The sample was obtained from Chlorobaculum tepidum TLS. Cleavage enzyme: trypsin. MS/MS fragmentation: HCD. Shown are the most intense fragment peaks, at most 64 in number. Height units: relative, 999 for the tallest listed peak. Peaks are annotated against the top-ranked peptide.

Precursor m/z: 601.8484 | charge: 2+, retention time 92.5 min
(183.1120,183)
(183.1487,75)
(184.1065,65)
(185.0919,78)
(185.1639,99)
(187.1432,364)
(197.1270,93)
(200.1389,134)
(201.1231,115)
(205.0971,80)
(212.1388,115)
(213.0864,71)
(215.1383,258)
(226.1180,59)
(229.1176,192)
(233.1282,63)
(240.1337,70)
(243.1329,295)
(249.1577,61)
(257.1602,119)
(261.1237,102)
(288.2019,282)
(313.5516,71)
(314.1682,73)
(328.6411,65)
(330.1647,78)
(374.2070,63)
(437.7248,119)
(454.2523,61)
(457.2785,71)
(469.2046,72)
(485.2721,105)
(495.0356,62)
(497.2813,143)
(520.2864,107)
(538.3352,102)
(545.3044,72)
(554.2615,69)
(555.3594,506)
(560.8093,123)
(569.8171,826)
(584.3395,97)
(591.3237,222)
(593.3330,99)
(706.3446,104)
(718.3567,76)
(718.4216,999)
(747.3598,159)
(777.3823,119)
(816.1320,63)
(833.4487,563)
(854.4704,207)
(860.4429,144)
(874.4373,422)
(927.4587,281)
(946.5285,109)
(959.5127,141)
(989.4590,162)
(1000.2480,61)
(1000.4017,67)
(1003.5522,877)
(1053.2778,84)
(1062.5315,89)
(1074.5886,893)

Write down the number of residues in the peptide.
11 residues long.

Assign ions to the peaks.
y5 at 555.36, y6 at 718.42, y7 at 833.45, y8 at 946.53, y9 at 1003.55, y10 at 1074.59, b2 at 200.14, b3 at 257.16, b5 at 485.27, y5-NH3 at 538.34, b2-NH3 at 183.11, b3-NH3 at 240.13, a5 at 457.28, p-NH3++ at 593.33, int LD-CO at 201.12, int LD at 229.12, int YP-CO at 233.13, int YP at 261.12, int YPI at 374.21

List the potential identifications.
KAGLDYPIAVR (99%)
Another precursor seems to contribute: TLDPADAPTFR/2 at m/z 602.30, with b2 at 215.14, b3 at 330.16, y4 at 520.29, y5 at 591.32, y6 at 706.34, y7 at 777.38, y8 at 874.44, y9 at 989.46